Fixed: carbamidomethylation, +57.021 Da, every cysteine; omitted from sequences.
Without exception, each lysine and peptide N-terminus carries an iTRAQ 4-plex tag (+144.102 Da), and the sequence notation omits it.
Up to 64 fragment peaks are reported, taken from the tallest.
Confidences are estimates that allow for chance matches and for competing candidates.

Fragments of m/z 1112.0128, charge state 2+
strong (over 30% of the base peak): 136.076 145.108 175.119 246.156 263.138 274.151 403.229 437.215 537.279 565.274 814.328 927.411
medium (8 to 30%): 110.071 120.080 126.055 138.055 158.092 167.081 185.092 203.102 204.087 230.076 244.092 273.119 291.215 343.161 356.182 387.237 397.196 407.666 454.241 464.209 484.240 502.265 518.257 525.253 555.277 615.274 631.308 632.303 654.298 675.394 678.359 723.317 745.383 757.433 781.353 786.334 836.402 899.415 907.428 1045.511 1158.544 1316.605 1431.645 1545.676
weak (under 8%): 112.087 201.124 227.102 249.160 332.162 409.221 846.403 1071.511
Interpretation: EYQLNDSASYYLNDLDR
Assignment confidence: 0.99
PTMs: only the fixed ones | Chemical formula: C94[13C]3H143N24[15N]O35 | Monoisotopic mass: 2222.0249 Da | Matched intensity: 58% | Bonds covered: 13 of 16 | Protein: Guanine nucleotide-binding protein G(i) subunit alpha-3 (Gnai3, Q9DC51) | Protein positions: 145-161 | Neutral mass: 2222.011 Da | Residues whose order the peaks leave open: S7-A8, L15-D16
Fragment annotation: 175.119 [y1], 403.229 [y3], 518.257 [y4], 632.303 [y5], 745.383 [y6], 1071.511 [y8], 1158.544 [y9], 1316.605 [y11], 1431.645 [y12], 1545.676 [y13], 274.151 [b1], 437.215 [b2], 565.274 [b3], 678.359 [b4], 907.428 [b6], 158.092 [y1-NH3], 273.119 [y2-NH3], 615.274 [y5-NH3], 246.156 [a1], 409.221 [a2], 537.279 [a3], 230.076 [ND internal], 343.161 [LND internal], 112.087 [R-NH3 immonium], 136.076 [Y immonium], 145.108 [intact tag]

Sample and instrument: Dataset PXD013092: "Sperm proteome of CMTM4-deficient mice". The sample is from Mus musculus. Peptides were generated by digestion with trypsin. Mass spectrometer: Q Exactive.